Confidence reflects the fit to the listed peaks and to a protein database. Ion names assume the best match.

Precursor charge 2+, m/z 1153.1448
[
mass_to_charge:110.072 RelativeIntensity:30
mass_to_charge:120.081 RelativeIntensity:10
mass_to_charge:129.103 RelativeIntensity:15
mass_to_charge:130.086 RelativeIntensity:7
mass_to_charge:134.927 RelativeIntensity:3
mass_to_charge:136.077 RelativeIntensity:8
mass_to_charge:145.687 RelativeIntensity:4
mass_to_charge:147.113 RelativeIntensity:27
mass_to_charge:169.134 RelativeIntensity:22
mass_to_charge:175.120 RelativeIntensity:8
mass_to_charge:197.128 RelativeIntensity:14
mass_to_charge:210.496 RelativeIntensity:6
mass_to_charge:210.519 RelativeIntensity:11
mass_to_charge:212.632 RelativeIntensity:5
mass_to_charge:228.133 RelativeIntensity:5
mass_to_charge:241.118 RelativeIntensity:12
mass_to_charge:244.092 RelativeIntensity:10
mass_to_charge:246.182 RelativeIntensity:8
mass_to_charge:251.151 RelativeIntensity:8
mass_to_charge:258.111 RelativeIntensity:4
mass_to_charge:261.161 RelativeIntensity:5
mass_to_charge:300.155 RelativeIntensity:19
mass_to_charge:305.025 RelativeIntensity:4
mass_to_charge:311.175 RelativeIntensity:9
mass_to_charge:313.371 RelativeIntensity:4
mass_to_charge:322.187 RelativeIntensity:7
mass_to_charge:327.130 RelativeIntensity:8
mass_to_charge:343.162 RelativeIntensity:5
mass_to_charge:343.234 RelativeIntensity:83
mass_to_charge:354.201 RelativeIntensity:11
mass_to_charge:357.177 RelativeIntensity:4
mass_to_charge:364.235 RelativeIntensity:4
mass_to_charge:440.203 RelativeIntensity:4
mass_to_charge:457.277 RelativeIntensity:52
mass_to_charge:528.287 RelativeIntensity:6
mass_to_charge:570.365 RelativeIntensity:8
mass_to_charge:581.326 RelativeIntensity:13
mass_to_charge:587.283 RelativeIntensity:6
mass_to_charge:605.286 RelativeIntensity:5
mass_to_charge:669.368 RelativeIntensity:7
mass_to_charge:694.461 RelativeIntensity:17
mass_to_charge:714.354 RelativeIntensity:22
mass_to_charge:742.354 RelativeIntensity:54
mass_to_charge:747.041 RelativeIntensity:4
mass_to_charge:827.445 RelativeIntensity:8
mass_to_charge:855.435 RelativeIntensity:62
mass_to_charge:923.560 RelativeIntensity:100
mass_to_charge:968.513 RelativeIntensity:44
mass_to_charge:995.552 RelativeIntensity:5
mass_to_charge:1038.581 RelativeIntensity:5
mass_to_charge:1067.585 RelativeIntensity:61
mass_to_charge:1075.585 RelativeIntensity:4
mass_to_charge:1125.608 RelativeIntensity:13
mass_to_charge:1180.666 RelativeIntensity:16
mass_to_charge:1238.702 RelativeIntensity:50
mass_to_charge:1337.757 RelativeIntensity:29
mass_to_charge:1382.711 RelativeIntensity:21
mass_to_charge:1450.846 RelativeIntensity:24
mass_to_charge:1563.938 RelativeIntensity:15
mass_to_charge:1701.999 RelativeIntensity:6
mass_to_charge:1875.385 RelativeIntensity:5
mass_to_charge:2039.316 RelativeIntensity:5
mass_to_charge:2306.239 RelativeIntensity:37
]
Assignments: 147.113 [y1 +K]; 246.182 [y2 +V]; 343.234 [y3 +P]; 457.277 [y4 +N]; 570.365 [y5 +L]; 923.560 [y8 +PE[Methyl]L]; 1038.581 [y9 +D]; 1125.608 [y10 +S]; 1238.702 [y11 +L]; 1337.757 [y12 +V]; 1450.846 [y13 +L]; 1563.938 [y14 +L]; 300.155 [b3 +ADI]; 605.286 [b6 +FSA]; 742.354 [b7 +H]; 855.435 [b8 +L]; 968.513 [b9 +L]; 1067.585 [b10 +V]; 1180.666 [b11 +L]; 1382.711 [b13 +SD]; 129.103 [y1-H2O]; 130.086 [y1-NH3]; 587.283 [b6-H2O]; 714.354 [a7]; 827.445 [a8]; 169.134 [PV-CO internal]; 197.128 [PV internal]; 228.133 [LN internal]; 241.118 [PE[Methyl] internal]; 251.151 [HL internal]; 261.161 [IF internal]; 322.187 [AHL internal]; 354.201 [PE[Methyl]L internal]; 364.235 [HLL internal]; 581.326 [PE[Methyl]LLN internal]; 110.072 [imm(H)]; 120.081 [imm(F)]
Suggested sequence: ADIFSAHLLVLSDPE[Methyl]LLNPVK, probability 0.85
PTMs: methylation on E15
Formula: C107H173N25O31
Calculated monoisotopic mass: 2304.2729 Da
Precursor error: +0.9 ppm
Explained intensity: 82%
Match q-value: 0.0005
Protein match: Phosphoenolpyruvate-protein phosphotransferase (ptsI, P08838)
Organism: Bacillus subtilis
Order taken from the database: A1-I3, F4-A6, P14-L16

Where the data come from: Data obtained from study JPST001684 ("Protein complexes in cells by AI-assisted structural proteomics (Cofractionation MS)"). The sample derives from Bacillus subtilis subsp. subtilis str. 168. Conditions of this sample: strain: 168. The proteins underwent trypsin digestion. Recorded on Q Exactive.